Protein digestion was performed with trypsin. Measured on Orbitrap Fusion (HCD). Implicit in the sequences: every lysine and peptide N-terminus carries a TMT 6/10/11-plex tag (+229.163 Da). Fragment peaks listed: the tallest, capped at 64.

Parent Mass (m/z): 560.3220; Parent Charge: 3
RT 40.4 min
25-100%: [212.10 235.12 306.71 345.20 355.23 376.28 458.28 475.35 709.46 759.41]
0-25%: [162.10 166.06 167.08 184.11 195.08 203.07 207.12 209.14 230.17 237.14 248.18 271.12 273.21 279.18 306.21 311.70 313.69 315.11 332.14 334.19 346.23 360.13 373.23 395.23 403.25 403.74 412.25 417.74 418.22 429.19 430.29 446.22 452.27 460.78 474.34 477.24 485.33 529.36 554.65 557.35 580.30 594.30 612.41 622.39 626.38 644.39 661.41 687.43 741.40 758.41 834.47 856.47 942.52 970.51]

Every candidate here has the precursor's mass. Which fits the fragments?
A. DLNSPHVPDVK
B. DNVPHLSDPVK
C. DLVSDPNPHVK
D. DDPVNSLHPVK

Option C. b and y ions with a match: 5 for A, 4 for B, 15 for C and 6 for D.

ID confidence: 0.99
Annotation: 184.11 (internal PN-CO) | 203.07 (internal SD) | 207.12 (internal PH-CO) | 209.14 (internal HV-CO) | 212.10 (internal PN) | 230.17 (whole tag) | 235.12 (internal PH) | 237.14 (internal HV) | 306.71 (y3++) | 334.19 (internal PHV) | 345.20 (b1) | 355.23 (y4++) | 376.28 (y1) | 403.74 (y5-NH3++) | 412.25 (y5++) | 430.29 (a2) | 446.22 (internal PNPH) | 452.27 (y6-NH3++) | 458.28 (b2) | 460.78 (y6++) | 475.35 (y2) | 529.36 (a3) | 554.65 (parent-NH3+++) | 557.35 (b3) | 594.30 (b9-NH3++) | 612.41 (y3) | 626.38 (b4-H2O) | 644.39 (b4) | 709.46 (y4) | 741.40 (b5-H2O) | 759.41 (b5) | 856.47 (b6) | 942.52 (a7) | 970.51 (b7)